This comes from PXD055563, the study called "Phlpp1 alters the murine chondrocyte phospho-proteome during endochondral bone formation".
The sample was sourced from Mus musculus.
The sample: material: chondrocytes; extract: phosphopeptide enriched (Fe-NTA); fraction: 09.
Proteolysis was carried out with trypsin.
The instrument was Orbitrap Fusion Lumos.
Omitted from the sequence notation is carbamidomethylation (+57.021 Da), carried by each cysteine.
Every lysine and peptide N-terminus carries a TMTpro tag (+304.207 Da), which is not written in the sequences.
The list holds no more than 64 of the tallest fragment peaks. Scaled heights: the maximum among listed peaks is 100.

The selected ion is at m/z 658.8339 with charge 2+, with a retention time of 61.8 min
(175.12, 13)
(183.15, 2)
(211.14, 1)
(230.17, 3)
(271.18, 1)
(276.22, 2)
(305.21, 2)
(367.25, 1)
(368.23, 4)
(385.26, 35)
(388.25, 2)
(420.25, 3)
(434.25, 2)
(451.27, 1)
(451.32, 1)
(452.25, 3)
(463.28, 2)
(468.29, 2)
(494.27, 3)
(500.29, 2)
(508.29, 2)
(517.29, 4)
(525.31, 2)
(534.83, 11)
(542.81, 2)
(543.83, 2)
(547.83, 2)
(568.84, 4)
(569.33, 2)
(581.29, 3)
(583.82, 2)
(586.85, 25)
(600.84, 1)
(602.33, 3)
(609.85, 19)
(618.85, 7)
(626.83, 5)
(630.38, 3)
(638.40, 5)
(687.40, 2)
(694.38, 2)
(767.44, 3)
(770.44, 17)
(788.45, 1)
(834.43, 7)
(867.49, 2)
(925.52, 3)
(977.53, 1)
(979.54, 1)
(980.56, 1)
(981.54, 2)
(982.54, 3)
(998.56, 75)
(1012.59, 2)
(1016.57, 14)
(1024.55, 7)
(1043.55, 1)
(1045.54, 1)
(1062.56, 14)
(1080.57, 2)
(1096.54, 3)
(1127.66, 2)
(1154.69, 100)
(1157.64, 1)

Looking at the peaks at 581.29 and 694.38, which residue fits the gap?
Subtraction gives 113.09, which matches the residue mass of leucine or isoleucine (L/I) (113.08).

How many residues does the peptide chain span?
Number of residues: 8.

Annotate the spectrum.
175.12 [y1+], 385.26 [y3+], 452.25 [b1+], 581.29 [b2+], 694.38 [b3+], 271.18 [y2-NH3+], 367.25 [y3-H2O+], 368.23 [y3-NH3+], 468.29 [y4-H3PO4+], 525.31 [y5-H3PO4+], 638.40 [y6-H3PO4+], 767.44 [y7-H3PO4+], 517.29 [b2-CH4SO+], 630.38 [b3-CH4SO+], 687.40 [b4-CH4SO+], 834.43 [b5-H3PO4+], 609.85 [parent-H3PO4++], 626.83 [parent-CH4SO++], 305.21 [whole tag]

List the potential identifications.
M(+15.99)ELGT(+79.97)PLR - firm, 99%

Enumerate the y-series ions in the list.
y1 and y3.